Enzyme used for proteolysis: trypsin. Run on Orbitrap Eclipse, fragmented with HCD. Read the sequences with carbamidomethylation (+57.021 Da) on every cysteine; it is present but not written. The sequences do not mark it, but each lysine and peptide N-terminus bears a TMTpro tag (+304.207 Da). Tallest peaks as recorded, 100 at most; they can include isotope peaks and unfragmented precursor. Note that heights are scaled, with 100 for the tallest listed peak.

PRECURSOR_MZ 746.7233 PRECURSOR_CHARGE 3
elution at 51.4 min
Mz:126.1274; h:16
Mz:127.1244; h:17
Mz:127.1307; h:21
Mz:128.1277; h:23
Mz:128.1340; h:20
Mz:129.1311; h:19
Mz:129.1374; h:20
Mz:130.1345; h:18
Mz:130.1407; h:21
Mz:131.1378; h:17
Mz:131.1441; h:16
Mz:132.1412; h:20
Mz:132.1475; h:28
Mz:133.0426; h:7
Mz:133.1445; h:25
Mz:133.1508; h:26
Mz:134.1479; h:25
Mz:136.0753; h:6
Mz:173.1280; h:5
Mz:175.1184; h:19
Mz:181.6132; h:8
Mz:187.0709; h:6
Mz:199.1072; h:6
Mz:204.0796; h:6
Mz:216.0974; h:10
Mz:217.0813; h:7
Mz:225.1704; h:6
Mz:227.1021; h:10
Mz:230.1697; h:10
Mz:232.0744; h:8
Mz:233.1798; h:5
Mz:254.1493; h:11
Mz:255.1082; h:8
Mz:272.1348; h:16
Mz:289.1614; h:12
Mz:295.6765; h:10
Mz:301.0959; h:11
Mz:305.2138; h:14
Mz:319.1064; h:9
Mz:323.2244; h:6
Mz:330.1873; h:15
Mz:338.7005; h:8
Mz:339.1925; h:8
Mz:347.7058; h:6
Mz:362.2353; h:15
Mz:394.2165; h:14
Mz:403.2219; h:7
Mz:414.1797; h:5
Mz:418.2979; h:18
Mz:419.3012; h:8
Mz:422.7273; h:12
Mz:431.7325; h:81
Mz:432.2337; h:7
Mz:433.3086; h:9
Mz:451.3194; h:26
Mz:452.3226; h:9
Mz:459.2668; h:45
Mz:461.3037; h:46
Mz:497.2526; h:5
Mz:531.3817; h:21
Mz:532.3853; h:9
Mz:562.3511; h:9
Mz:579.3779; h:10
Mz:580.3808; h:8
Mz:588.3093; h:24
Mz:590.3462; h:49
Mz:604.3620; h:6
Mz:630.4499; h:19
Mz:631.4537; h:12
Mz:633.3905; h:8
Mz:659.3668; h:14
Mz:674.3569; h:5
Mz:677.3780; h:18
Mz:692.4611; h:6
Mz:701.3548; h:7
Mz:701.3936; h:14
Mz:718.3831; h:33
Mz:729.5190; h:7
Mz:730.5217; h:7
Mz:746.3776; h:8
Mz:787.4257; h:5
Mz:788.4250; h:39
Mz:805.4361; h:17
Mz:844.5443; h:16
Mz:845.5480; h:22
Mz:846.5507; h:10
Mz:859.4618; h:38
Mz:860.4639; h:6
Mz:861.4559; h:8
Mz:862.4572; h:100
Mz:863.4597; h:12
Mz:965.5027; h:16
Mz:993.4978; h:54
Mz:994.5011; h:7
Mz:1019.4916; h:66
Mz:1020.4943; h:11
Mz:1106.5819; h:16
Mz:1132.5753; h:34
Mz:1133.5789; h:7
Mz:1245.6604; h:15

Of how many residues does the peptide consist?
18 amino acid residues.

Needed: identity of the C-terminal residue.
R, arginine.

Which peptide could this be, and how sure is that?
GVESQGMLLCASIEGINR (0.99)

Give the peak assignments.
[(126.1274, "reporter"), (127.1244, "reporter"), (127.1307, "reporter"), (128.1277, "reporter"), (128.1340, "reporter"), (129.1311, "reporter"), (129.1374, "reporter"), (130.1345, "reporter"), (130.1407, "reporter"), (131.1378, "reporter"), (131.1441, "reporter"), (132.1412, "reporter"), (132.1475, "reporter"), (133.0426, "imm. C(cam)"), (133.1445, "reporter"), (133.1508, "reporter"), (134.1479, "reporter"), (175.1184, "y1"), (187.0709, "EG internal"), (204.0796, "CA-28 internal"), (216.0974, "SQ internal"), (217.0813, "ES internal"), (232.0744, "CA internal"), (272.1348, "y2-17"), (289.1614, "y2"), (301.0959, "CAS-18 internal"), (305.2138, "cleaved tag"), (319.1064, "CAS internal"), (362.2353, "b1"), (433.3086, "a2"), (459.2668, "y4"), (461.3037, "b2"), (562.3511, "a3"), (588.3093, "y5"), (590.3462, "b3"), (659.3668, "b4-18"), (677.3780, "b4"), (701.3936, "y6"), (787.4257, "b5-18"), (788.4250, "y7"), (805.4361, "b5"), (859.4618, "y8"), (860.4639, "y8+i"), (862.4572, "b6"), (863.4597, "b6+i"), (965.5027, "a7"), (993.4978, "b7"), (994.5011, "b7+i"), (1019.4916, "y9"), (1020.4943, "y9+i"), (1106.5819, "b8"), (1132.5753, "y10"), (1133.5789, "y10+i"), (1245.6604, "y11")]
Probably mixed in: LLVVDPETDEQLQK (3+, m/z 745.76): y1 451.3194, b2 531.3817, y2 579.3779, b3 630.4499, y3 692.4611, b4 729.5190, b5 844.5443